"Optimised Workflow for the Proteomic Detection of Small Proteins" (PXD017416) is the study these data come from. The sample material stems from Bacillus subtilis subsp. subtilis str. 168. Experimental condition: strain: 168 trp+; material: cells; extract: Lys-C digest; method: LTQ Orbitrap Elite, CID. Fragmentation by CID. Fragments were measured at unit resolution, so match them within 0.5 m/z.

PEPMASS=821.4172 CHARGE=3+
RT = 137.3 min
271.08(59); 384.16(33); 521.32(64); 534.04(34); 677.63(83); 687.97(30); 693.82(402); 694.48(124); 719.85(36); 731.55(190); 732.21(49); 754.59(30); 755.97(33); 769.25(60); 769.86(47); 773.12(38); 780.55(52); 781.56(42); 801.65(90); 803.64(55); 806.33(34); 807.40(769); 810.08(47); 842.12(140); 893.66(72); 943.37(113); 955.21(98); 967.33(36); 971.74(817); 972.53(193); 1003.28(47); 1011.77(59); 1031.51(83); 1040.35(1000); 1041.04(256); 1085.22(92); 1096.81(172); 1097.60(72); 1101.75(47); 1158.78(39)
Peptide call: (carb)-NIIHGSDSLESAEREINIFFK (0.85)
Modifications: carbamylation on the N-terminus; Formula: C108H168N30O36; Precursor error: +2.4 ppm; Explained intensity: 61%; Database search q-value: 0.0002; Source protein: Nucleoside diphosphate kinase (ndk, P31103); Residues: 113-133; Taxon: Bacillus subtilis
Assignments: 1040.35 -> y18++, 971.74 -> y17++, 693.82 -> y18+++, 731.55 -> y19+++, 1096.81 -> y19++, 842.12 -> y14++, 943.37 -> y16++, 955.21 -> b17++, 1085.22 -> b19++, 677.63 -> y11++, 521.32 -> b4, 769.25 -> y20+++, 271.08 -> b2, 1011.77 -> b18++, 780.55 -> b7, 1158.78 -> b20++, 534.04 -> y8++, 384.16 -> b3